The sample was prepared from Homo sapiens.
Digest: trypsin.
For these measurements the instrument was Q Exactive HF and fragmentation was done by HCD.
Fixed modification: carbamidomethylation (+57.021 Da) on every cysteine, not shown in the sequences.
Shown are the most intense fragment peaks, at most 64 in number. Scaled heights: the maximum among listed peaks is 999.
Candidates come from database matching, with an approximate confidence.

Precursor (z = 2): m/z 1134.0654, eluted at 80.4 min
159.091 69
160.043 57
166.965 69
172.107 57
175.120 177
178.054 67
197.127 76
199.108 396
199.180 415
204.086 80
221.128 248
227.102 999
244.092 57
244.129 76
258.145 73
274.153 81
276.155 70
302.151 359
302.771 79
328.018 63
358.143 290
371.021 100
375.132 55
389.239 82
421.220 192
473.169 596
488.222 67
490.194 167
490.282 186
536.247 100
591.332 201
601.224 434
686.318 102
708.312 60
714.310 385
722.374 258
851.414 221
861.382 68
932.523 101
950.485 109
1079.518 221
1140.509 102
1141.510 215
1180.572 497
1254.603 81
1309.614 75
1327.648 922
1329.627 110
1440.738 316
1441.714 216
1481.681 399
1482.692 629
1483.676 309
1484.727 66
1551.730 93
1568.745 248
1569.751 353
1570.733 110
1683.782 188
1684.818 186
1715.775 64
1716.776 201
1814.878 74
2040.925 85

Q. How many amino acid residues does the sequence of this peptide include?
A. 19 residues long.

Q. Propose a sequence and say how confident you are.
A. LIPEMDQIFTEVEMTTLEK - 0.99

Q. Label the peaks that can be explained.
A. {"276.155": "y(2)", "389.239": "y(3)", "490.282": "y(4)", "591.332": "y(5)", "722.374": "y(6)", "851.414": "y(7)", "950.485": "y(8)", "1079.518": "y(9)", "1180.572": "y(10)", "1327.648": "y(11)", "1440.738": "y(12)", "1683.782": "y(14)", "1814.878": "y(15)", "2040.925": "y(17)", "258.145": "y(2)-H2O", "1309.614": "y(11)-H2O", "199.180": "a(2)", "358.143": "int. PEM", "375.132": "int. MDQ", "473.169": "int. PEMD", "601.224": "int. PEMDQ", "714.310": "int. PEMDQI"}

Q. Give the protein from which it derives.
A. Hypoxia up-regulated protein 1 (HYOU1, Q9Y4L1), residues 841 to 859.